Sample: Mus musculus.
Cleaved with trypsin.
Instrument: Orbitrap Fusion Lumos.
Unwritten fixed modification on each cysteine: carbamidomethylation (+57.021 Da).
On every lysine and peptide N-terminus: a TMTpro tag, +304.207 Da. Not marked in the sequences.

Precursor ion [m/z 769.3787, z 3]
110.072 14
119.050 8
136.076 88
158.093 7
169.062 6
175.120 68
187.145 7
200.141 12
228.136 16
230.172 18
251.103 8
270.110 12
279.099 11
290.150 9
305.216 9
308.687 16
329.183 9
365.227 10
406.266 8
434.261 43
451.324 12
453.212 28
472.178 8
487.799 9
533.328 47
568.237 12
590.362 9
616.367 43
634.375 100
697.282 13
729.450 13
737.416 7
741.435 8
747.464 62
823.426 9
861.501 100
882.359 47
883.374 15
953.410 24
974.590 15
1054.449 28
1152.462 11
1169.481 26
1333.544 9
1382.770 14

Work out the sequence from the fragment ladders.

From precursor m/z 769.3787 and charge 3+, the neutral mass comes to 2305.114 Da.

Start at 19.018 (water plus a proton) and follow the y series from the C-terminus:
y1 175.120: +156.102 = R
y2 290.150: +115.030 = D
y3 453.212: +163.062 = Y
y4 568.237: +115.025 = D
y5 697.282: +129.045 = E
y7 882.359: +185.077 = maybe A + N, or G + Q; order not shown
y8 953.410: +71.051 = A
y9 1054.449: +101.039 = T
y10 1169.481: +115.032 = D
Last y ion to MH+: 1136.64 = a gap, not read here

Reading from the N-terminal end, the b series starts at a proton (1.007):
b1 434.261: +433.254 = E with the terminal +304.21
b2 533.328: +99.067 = V
b3 634.375: +101.047 = T
b4 747.464: +113.089 = L/I
b5 861.501: +114.037 = N
b6 974.590: +113.089 = L/I

The complement of y 1169.481 lies 163.06 from b 974.590: Y

Reading, N- to C-terminus: EVTLNLYDTA<185.077>EDYDR (unresolved stretches are given as masses). L stands for leucine or isoleucine, which have the same mass.

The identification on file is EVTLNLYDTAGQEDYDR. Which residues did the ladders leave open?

The gap of 185.077 is GQ, calculated 185.080.
Total: 2305.103 Da calculated, 2305.114 Da from the precursor.

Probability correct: 99%
Annotated peaks: 175.120 is y1; 290.150 is y2; 453.212 is y3; 568.237 is y4; 697.282 is y5; 882.359 is y7; 953.410 is y8; 1054.449 is y9; 1169.481 is y10; 434.261 is b1; 533.328 is b2; 634.375 is b3; 747.464 is b4; 861.501 is b5; 974.590 is b6; 158.093 is y1-NH3; 1152.462 is y10-NH3; 616.367 is b3-H2O; 729.450 is b4-H2O; 406.266 is a1; 200.141 is internal-LN-CO; 228.136 is internal-LN; 251.103 is internal-YD-CO; 279.099 is internal-YD; 329.183 is internal-TLN; 136.076 is immonium Y; 305.216 is tag ion